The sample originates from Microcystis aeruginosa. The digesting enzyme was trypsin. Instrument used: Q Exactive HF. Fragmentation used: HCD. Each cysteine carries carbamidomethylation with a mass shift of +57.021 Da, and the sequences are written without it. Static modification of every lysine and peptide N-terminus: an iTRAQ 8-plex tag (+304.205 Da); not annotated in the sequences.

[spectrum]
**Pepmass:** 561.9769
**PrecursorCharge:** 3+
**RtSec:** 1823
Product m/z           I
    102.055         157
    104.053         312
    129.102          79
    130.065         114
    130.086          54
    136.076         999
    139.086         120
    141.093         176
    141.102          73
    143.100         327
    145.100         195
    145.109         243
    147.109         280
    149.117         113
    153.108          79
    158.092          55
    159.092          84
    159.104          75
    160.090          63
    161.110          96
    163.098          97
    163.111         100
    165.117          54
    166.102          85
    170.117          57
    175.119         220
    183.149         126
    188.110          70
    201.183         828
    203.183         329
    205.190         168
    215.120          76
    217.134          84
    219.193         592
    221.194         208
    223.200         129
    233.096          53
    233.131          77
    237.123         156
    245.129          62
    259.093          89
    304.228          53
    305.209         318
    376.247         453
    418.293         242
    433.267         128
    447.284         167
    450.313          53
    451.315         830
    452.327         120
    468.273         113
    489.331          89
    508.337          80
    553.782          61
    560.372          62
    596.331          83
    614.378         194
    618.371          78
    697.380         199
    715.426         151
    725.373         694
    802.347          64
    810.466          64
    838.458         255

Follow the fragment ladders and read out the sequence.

With m/z 561.9769 and charge 3+, the precursor has a neutral mass of 1682.909 Da.

y series (read from the C-terminus; start 19.018, water plus a proton):
y1 451.315: +432.297 = K(+304.21)
y2 614.378: +163.063 = Y
y3 715.426: +101.048 = T
Last y ion to whole peptide (MH+): 968.49 = a gap, not read here

In the b series, reading runs from the N-terminus and begins at a proton (1.007):
b1 376.247: +375.240 = A with the terminal +304.21
b2 447.284: +71.037 = A
b4 725.373: +278.089 = a gap (could be D + Y, or F + M, or M + M(+15.99), in either order)
b5 838.458: +113.085 = L/I

Given the precursor mass, the b ion at 838.458 and the y ion at 715.426 break bonds that are 131.04 apart: M

Reading, N- to C-terminus: AA[278.089 Da]LMTYK (unresolved stretches are given as masses). L = Leu or Ile.

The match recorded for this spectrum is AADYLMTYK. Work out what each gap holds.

Gap 278.089 -> DY (278.090)
Its calculated mass is 1682.916 Da, and the precursor gives 1682.909.

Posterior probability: 99%
Peaks accounted for:
* 104.053 = imm. M
* 136.076 = imm. Y
* 305.209 = intact tag
* 376.247 = b1
* 447.284 = b2
* 451.315 = y1
* 614.378 = y2
* 697.380 = a4
* 715.426 = y3
* 725.373 = b4
* 810.466 = a5
* 838.458 = b5